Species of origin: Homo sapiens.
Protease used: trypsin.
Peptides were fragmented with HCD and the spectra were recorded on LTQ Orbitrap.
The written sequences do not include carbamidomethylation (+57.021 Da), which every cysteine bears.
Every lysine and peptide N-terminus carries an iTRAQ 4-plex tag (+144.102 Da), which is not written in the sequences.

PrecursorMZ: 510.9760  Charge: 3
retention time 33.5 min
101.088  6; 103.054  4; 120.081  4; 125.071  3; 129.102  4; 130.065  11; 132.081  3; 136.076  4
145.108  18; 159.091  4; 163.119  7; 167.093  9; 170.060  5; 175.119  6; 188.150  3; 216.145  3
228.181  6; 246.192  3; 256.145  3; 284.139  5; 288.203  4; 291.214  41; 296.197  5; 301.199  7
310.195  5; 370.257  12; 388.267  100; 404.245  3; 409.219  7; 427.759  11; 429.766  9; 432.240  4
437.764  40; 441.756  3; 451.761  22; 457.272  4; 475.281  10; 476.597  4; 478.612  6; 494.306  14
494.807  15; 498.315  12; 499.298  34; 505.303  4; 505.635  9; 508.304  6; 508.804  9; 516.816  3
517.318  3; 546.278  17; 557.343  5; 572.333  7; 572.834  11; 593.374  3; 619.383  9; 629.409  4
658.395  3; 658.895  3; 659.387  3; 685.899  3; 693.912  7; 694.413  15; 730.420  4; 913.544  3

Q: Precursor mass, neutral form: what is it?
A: It is 1529.906 Da, since (m/z − 1.00728) × 3 gives that value.

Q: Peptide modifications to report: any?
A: No.

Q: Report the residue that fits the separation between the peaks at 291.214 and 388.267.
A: Difference 97.053, in line with proline (P) (residue mass 97.053).

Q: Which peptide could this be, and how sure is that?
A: AMKPWIQPK, 99%

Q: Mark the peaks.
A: 388.267 [y2], 291.214 [y1], 499.298 [y3-NH3], 451.761 [b5²⁺], 145.108 [cleaved tag], 498.315 [y3-H2O], 370.257 [y2-H2O], 619.383 [b3], 572.333 [b7²⁺], 508.304 [b6²⁺], 310.195 [b3²⁺], 505.303 [precursor-NH3³⁺], 159.091 [immonium W], 629.409 [y4], 216.145 [b1], 188.150 [a1], 658.895 [y8²⁺ M+1], 658.395 [y8²⁺]

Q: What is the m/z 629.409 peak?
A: Ion y4 is the peak at m/z 629.409: the last 4 residues (IQPK), charge 1+.

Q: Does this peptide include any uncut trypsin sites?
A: The peptide contains none.

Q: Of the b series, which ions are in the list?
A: b1, b3, b5, b6 and b7.